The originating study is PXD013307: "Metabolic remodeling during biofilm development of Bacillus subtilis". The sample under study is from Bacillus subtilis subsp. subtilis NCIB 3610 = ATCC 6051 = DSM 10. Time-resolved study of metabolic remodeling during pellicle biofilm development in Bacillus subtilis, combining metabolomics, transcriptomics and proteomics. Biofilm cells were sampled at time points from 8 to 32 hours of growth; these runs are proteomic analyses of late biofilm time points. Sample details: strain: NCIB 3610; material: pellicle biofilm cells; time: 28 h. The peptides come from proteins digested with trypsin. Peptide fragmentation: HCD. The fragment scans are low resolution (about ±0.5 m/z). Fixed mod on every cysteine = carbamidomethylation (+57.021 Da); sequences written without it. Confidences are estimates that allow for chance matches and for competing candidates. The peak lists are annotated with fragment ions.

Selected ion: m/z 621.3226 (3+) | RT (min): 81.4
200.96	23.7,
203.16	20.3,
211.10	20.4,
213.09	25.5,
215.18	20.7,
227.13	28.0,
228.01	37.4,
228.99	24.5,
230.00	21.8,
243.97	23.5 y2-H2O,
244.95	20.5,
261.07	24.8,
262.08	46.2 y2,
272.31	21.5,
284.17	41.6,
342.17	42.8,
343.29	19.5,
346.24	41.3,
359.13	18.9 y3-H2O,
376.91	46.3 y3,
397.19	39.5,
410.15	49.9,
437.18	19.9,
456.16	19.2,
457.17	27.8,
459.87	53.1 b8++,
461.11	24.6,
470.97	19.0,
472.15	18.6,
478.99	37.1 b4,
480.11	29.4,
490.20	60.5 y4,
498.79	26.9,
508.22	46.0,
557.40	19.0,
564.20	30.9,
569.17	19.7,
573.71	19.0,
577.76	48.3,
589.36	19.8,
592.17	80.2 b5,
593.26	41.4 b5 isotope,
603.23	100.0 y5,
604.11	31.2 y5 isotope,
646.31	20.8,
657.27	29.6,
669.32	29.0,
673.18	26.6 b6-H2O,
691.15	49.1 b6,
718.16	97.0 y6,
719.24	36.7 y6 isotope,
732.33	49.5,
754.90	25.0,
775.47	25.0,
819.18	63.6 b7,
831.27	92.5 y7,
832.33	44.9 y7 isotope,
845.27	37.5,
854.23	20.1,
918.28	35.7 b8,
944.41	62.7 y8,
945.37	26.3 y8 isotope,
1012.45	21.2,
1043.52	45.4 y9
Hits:
* M(+15.99)ESDLVQVLLDLLDDK (confidence 99%)
Mods: oxidation on M1 | Elemental formula: C80H136N18O30S | Explained intensity: 49% | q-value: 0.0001 | Observed mass: 1860.946 Da | Stretches of unproven order: M1-D4, D15-K16